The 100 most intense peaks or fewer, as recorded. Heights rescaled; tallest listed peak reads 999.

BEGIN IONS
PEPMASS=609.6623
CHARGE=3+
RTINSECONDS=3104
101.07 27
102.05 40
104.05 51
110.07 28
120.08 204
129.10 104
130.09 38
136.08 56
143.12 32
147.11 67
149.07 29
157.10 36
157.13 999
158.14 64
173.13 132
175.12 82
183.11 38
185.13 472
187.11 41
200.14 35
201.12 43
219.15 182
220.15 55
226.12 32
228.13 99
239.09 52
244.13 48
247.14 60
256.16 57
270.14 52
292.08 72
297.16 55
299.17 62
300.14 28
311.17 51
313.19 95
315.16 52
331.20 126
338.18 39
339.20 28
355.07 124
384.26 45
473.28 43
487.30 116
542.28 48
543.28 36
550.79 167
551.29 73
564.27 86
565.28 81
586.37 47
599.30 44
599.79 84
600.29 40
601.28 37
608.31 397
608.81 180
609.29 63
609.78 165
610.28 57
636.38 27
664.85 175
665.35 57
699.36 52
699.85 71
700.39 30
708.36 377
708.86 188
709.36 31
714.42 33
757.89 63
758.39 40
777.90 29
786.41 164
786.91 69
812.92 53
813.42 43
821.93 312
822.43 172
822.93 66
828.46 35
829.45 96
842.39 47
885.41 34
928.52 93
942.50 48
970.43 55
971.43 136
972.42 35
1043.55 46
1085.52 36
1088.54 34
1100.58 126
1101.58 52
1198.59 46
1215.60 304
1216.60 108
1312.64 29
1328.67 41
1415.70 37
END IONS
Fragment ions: 101.07 immonium Q; 129.10 y1-H2O; 130.09 y1-NH3; 147.11 y1; 157.10 y3-H2O++; 157.13 a2; 158.14 a2 isotope; 173.13 int SL-CO; 183.11 int SL-H2O; 185.13 b2; 187.11 int VS; 200.14 int QV-CO; 201.12 int SL; 226.12 int GVS-H2O; 228.13 int QV; 244.13 int GVS; 256.16 b3; 313.19 b4; 315.16 int AGVS; 331.20 y3; 487.30 y4; 542.28 y10-NH3++; 550.79 y10++; 551.29 y10++ isotope; 599.30 y11-H2O++; 599.79 y11-NH3++; 600.29 y11-NH3++ isotope; 664.85 y12++; 665.35 y12++ isotope; 699.36 y13-H2O++; 699.85 y13-NH3++; 708.36 y13++; 708.86 y13++ isotope; 709.36 y13++ 2nd isotope; 714.42 y6; 757.89 y14++; 758.39 y14++ isotope; 777.90 y15-NH3++; 786.41 y15++; 786.91 y15++ isotope; 812.92 y16-H2O++; 813.42 y16-H2O++ isotope; 821.93 y16++; 822.43 y16++ isotope; 822.93 y16++ 2nd isotope; 828.46 y7; 942.50 y8; 1043.55 y9; 1100.58 y10; 1101.58 y10 isotope; 1198.59 y11-NH3; 1215.60 y11; 1216.60 y11 isotope
Candidate peptides:
#1 AIAGVSLN[+0.9840]GTNNQVRPSK 99%
Mods: deamidation on N8 | Molecular formula: C76H131N25O27 | Monoisotopic mass: 1825.9646 Da | Mass error: +0.2 ppm | Share of listed intensity explained: 64% | Bonds covered: 14 of 17 | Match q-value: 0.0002 | Source protein: OTU domain-containing protein (AXG93_2318s1250, A0A176VN84) | Protein positions: 112-129 | Neutral mass: 1825.965 Da | Stretches of unproven order: A1-I2, Q13-V14, P16-S17

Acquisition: The material is from Marchantia polymorpha. Sample conditions: run type: fraction series; material: thallus with rhizoids; pooled conditions: Tak-1, Tak-2, Mpfer-1, Mpmri-1; extract: strong cation exchange fractionation; fraction: SCX fraction 7. The protease used was trypsin. Peptides were fragmented with HCD and the spectra were recorded on Q Exactive Plus.